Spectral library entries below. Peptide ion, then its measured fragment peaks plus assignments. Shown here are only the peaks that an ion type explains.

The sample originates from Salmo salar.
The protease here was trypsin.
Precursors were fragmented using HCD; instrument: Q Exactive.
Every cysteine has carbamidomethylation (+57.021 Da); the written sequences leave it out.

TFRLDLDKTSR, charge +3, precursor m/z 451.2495
mz:112.087 ab:21 (Imm-R-NH3)
mz:120.081 ab:71 (Imm-F)
mz:158.092 ab:17 (y1-NH3)
mz:175.119 ab:92 (y1)
mz:221.129 ab:12 (a2)
mz:229.119 ab:12 (internal LD)
mz:262.150 ab:16 (y2)
mz:363.198 ab:94 (y3)
mz:445.250 ab:14 (precursor-H2O+++)
mz:491.294 ab:54 (y4)
mz:606.319 ab:19 (y5)
mz:633.338 ab:100 (b5)
mz:861.447 ab:18 (b7)
Estimated confidence: 0.99

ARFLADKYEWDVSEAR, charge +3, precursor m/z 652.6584
mz:136.075 ab:58 (Imm-Y)
mz:159.092 ab:29 (Imm-W)
mz:175.119 ab:25 (y1)
mz:211.119 ab:14 (b2-NH3)
mz:228.145 ab:12 (b2)
mz:229.130 ab:8 (y2-NH3)
mz:244.128 ab:8 (internal DK)
mz:246.156 ab:59 (y2)
mz:265.117 ab:5 (internal YE-CO)
mz:293.113 ab:8 (internal YE)
mz:462.231 ab:44 (y4)
mz:474.256 ab:45 (b8-H2O++)
mz:483.270 ab:10 (b8++)
mz:488.302 ab:10 (b4)
mz:547.784 ab:25 (b9++)
mz:559.333 ab:31 (b5)
mz:561.300 ab:72 (y5)
mz:674.361 ab:100 (b6)
mz:676.323 ab:75 (y6)
mz:802.460 ab:26 (b7)
mz:862.405 ab:95 (y7)
mz:974.424 ab:8 (y8-NH3)
mz:991.440 ab:45 (y8)
mz:1094.573 ab:9 (b9)
mz:1154.498 ab:21 (y9)
Estimated confidence: 0.99

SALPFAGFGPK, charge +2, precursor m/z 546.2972
mz:84.082 ab:6 (Imm-K-NH3)
mz:86.097 ab:100 (Imm-L/I)
mz:120.081 ab:12 (Imm-F)
mz:129.102 ab:6 (y1-H2O)
mz:131.082 ab:13 (a2)
mz:147.113 ab:4 (y1)
mz:159.077 ab:32 (b2)
mz:217.134 ab:14 (internal PF-CO)
mz:227.138 ab:3 (y2-NH3)
mz:244.166 ab:5 (y2)
mz:245.127 ab:5 (internal PF)
mz:301.186 ab:17 (y3)
mz:410.722 ab:17 (y8++)
mz:448.259 ab:3 (y4)
mz:505.276 ab:11 (y5)
mz:576.314 ab:19 (y6)
mz:723.384 ab:20 (y7)
mz:820.434 ab:33 (y8)
Estimated confidence: 0.99